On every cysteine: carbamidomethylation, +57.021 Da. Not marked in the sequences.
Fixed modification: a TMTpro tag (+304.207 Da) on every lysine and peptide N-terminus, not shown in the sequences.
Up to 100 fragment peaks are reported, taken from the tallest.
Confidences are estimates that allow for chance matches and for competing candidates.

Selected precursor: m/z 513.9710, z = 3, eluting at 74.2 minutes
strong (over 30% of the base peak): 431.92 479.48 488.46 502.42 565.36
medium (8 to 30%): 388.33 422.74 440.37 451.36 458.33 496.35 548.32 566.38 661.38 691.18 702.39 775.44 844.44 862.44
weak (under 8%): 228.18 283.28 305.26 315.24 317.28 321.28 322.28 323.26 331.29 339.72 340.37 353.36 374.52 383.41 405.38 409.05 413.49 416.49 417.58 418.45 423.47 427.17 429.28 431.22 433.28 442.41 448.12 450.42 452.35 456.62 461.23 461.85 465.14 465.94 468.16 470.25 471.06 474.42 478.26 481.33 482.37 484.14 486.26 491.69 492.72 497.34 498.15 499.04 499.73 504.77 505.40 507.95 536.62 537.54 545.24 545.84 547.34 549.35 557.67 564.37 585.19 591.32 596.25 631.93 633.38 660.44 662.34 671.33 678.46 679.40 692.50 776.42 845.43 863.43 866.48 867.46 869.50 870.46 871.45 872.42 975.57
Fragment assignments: y4++ (383.41) | b4++ (388.33) | b5-H2O++ (422.74) | b5++ (431.92) | y5++ (440.37) | y1 (451.36) | y1 13C (452.35) | b6-H2O++ (479.48) | b6++ (488.46) | y2-H2O (547.34) | b2 (548.32) | b2 13C (549.35) | y2 (565.36) | y2 13C (566.38) | b3 (661.38) | b3 13C (662.34) | y3 (678.46) | y3 13C (679.40) | b4 (775.44) | b4 13C (776.42) | b5-H2O (844.44) | b5 (862.44) | b5 13C (863.43)
Sequence: QDINSLNK
Match probability: 99%
Modifications: only the fixed ones
Molecular formula: C54[13C]14H116N14[15N]4O21
Calculated mass: 1538.8914 Da
Share of listed intensity explained: 60%
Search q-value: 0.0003
Protein: Syntaxin-5 (STX5, Q13190)
Protein's organism: Homo sapiens
Measured neutral mass: 1538.891 Da
Residues the ladder does not order: Q1-D2

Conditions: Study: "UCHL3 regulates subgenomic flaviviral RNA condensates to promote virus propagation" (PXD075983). Sample from Homo sapiens. Enzymatic digestion was performed using trypsin. Recorded with CID fragmentation (instrument: Q Exactive HF). Fragment m/z values are accurate only to about 0.5.